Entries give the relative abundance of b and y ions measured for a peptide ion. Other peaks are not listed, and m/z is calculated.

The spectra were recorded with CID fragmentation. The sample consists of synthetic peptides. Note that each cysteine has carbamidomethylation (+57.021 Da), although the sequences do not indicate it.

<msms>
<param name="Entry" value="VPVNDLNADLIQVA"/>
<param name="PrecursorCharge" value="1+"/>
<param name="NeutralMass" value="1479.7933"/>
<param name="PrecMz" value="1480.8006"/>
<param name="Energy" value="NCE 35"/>
<mz_values>525.267 638.351 752.394 823.431 843.457 938.458 956.541 1051.542 1164.626 1185.611 1292.684 1391.753</mz_values>
<intensity_values>1 1 5 4 1 23 2 14 56 2 36 100</intensity_values>
<ion>"b5" "b6" "b7" "b8" "y8" "b9" "y9" "b10" "b11" "y11" "b12" "b13"</ion>
</msms>

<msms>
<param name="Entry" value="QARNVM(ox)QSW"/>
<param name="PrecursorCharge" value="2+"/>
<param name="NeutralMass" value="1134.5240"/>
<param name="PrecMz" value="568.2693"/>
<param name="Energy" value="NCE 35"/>
<mz_values>200.103 205.097 285.161 292.129 356.204 358.679 420.188 422.708 466.224 468.721 470.247 504.240 666.292 716.351 780.334 844.409 931.441 936.436 1007.473</mz_values>
<intensity_values>1 27 1 38 5 4 18 13 100 2 7 2 2 37 7 43 32 6 1</intensity_values>
<ion>"b2" "y1" "b5 2+" "y2" "b3" "b6 2+" "y3" "b7 2+" "b8 2+" "y7 2+" "b4" "y8 2+" "y5" "b6" "y6" "b7" "b8" "y7" "y8"</ion>
</msms>

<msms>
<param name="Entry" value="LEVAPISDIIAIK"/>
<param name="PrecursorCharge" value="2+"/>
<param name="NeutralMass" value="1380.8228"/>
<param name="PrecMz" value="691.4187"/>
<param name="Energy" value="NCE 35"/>
<mz_values>243.134 260.197 331.234 342.202 413.239 444.318 485.303 510.292 520.821 557.402 570.355 623.376 634.877 672.429 710.408 759.461 825.435 872.545 938.519 969.598 1040.635 1051.603 1122.641 1139.703 1235.725 1268.746</mz_values>
<intensity_values>16 1 2 15 21 1 16 1 4 1 3 2 1 2 1 4 1 2 1 100 24 3 2 23 8 1</intensity_values>
<ion>"b2" "y2" "y3" "b3" "b4" "y4" "y9 2+" "b5" "y10 2+" "y5" "y11 2+" "b6" "y12 2+" "y6" "b7" "y7" "b8" "y8" "b9" "y9" "y10" "b10" "b11" "y11" "b12" "y12"</ion>
</msms>

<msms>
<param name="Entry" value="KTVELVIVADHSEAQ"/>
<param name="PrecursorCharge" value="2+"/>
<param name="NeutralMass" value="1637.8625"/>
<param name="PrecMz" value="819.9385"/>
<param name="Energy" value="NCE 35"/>
<mz_values>329.218 347.156 379.159 434.188 458.261 477.305 485.235 571.247 571.345 591.312 603.348 646.864 655.833 670.413 686.274 705.367 711.385 746.904 755.891 757.311 783.497 856.380 882.566 953.603 969.464 1068.532 1068.630 1181.616 1205.689 1292.721 1310.659 1409.727 1421.763 1492.801 1510.775</mz_values>
<intensity_values>4 1 2 2 4 1 3 15 15 5 4 14 10 19 19 7 14 100 19 36 36 24 25 10 22 23 23 9 5 3 5 2 7 16 8</intensity_values>
<ion>"b3" "y3" "y7 2+" "y4" "b4" "b9 2+" "y9 2+" "y5" "b5" "y11 2+" "b11 2+" "b12 2+" "y12 2+" "b6" "y6" "y13 2+" "b13 2+" "b14 2+" "y14 2+" "y7" "b7" "y8" "b8" "b9" "y9" "y10" "b10" "y11" "b11" "b12" "y12" "y13" "b13" "b14" "y14"</ion>
</msms>

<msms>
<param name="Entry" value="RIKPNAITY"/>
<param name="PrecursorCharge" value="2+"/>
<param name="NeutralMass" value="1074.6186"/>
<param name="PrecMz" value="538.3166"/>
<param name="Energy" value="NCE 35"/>
<mz_values>182.081 248.174 270.192 283.129 305.195 340.714 396.213 397.256 398.287 403.724 447.780 460.266 467.250 495.340 581.293 609.383 678.346 680.420 793.504 806.441 894.552 919.525</mz_values>
<intensity_values>11 1 12 71 4 5 11 100 64 1 68 1 1 1 1 13 21 20 98 2 4 1</intensity_values>
<ion>"y1" "b4 2+" "b2" "y2" "b5 2+" "b6 2+" "y3" "b7 2+" "b3" "y7 2+" "b8 2+" "y8 2+" "y4" "b4" "y5" "b5" "y6" "b6" "b7" "y7" "b8" "y8"</ion>
</msms>